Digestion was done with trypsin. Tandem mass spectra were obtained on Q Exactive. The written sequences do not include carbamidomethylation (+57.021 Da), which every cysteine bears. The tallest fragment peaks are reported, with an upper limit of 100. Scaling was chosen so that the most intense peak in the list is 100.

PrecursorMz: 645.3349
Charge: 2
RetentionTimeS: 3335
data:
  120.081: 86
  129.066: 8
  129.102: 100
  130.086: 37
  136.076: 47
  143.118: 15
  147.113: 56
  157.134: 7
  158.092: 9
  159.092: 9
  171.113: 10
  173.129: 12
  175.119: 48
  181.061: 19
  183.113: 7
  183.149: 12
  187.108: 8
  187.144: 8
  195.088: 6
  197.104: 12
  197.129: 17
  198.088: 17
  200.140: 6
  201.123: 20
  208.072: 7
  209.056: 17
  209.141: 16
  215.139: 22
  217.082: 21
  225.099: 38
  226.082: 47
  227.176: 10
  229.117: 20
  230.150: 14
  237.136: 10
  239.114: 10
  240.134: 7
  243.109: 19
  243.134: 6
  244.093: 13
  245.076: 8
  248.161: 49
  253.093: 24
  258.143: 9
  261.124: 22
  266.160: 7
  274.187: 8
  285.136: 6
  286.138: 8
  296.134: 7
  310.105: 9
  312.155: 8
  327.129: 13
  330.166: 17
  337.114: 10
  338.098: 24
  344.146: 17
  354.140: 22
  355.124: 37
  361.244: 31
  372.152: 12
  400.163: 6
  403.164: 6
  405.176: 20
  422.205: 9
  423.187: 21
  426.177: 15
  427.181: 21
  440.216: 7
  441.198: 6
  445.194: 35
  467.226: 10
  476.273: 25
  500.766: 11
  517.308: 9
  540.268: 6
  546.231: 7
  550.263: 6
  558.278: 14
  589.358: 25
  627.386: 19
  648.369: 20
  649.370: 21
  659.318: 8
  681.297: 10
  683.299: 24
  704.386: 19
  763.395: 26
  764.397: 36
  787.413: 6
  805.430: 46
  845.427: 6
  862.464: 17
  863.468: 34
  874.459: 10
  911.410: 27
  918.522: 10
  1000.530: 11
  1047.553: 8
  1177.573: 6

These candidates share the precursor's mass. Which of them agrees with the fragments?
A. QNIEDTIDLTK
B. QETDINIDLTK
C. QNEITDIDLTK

C

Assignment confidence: 99%
Fragment annotation: y1 +K 147.113, y2 +T 248.161, y3 +L 361.244, y4 +D 476.273, y5 +I 589.358, y6 +D 704.386, y7 +T 805.430, y8 +I 918.522, y9 +E 1047.553, b2 +QN 243.109, b3 +E 372.152, y1-H2O 129.102, y1-NH3 130.086, y2-H2O 230.150, y7-H2O 787.413, b2-H2O 225.099, b2-NH3 226.082, b3-H2O 354.140, b3-NH3 355.124, b4-H2O 467.226, b6-H2O 683.299, b8-H2O 911.410, int. ITD-H2O 312.155, int. ITD 330.166, int. DID 344.146, int. TDID 445.194